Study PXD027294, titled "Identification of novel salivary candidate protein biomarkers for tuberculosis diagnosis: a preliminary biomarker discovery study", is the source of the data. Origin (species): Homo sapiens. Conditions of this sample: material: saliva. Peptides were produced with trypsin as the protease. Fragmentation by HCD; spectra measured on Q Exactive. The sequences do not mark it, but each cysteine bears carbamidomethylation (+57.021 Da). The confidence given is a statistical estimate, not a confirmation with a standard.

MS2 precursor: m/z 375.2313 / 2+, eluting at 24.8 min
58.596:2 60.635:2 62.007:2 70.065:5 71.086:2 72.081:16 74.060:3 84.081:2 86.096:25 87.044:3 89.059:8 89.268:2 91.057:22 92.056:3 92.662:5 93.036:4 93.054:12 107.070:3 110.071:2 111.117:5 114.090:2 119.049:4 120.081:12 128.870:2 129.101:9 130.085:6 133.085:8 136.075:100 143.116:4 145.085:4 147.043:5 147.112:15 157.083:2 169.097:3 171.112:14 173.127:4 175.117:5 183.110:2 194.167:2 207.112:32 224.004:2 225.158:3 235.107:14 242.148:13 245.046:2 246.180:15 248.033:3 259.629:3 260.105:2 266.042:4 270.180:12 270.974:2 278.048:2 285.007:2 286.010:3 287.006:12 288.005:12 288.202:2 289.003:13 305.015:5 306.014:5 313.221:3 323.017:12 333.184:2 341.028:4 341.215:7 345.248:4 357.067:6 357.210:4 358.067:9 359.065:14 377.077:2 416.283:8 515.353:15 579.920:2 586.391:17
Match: LGVAYVK, probability 90%
Calculated mass: 748.4483 Da
Intensity explained: 38%
Backbone bonds with an ion: 5 of 6
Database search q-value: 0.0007
From protein: Disintegrin and metalloproteinase domain-containing protein 20 (ADAM20, O43506)
Protein positions: 308-314
Organism: Homo sapiens
Residues the ladder does not order: L1-G2
Interpreted peaks: [(72.08, "imm. V"), (84.08, "imm. K-NH3"), (86.10, "imm. L/I"), (129.10, "y1-H2O+"), (130.09, "y1-NH3+"), (136.08, "imm. Y"), (143.12, "a2+"), (147.11, "y1+"), (171.11, "b2+"), (246.18, "y2+"), (270.18, "b3+"), (313.22, "a4+"), (341.22, "b4+")]